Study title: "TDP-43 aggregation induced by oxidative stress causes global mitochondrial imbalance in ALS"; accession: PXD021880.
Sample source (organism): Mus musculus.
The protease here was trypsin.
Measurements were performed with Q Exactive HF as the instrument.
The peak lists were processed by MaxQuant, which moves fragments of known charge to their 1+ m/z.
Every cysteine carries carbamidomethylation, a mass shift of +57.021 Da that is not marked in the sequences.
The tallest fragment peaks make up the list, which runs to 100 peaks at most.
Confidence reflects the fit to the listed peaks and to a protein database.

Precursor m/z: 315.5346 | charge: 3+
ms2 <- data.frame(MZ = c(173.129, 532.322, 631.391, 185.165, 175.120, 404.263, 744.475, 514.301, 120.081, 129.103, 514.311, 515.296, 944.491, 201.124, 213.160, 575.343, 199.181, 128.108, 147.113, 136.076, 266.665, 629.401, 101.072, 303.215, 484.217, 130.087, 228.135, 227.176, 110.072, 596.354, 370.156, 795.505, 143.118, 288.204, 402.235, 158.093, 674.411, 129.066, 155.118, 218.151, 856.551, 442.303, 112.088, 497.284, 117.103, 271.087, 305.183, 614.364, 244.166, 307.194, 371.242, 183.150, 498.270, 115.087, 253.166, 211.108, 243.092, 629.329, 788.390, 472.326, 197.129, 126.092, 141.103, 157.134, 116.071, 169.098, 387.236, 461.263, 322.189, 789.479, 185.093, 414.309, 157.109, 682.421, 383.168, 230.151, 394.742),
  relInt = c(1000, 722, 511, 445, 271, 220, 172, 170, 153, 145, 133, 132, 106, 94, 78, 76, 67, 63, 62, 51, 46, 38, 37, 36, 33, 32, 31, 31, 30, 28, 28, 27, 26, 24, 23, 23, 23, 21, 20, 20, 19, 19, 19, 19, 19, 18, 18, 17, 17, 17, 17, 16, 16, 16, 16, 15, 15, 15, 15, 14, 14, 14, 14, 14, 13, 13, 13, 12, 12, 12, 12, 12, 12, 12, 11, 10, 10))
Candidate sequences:
1) SLLVQTKR [99%]
Chemical formula: C41H77N13O12 | Theoretical neutral mass: 943.5815 Da | Bonds covered: 6 of 7 | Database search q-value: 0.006
Marked peaks: 173.129: a2 | 532.322: y4 | 631.391: y5 | 185.165: internal LV-CO | 175.120: y1 | 404.263: y3 | 744.475: y6 | 514.311: y4-H2O | 515.296: y4-NH3 | 201.124: b2 | 213.160: internal LV | 199.181: internal LL-CO | 266.665: y4++ | 101.072: Imm-Q | 303.215: y2 | 228.135: internal VQ | 227.176: internal LL | 158.093: y1-NH3 | 112.088: Imm-R-NH3 | 614.364: y5-NH3 | 307.194: y5-H2O++ | 387.236: y3-NH3 | 157.109: y1-H2O | 230.151: internal TK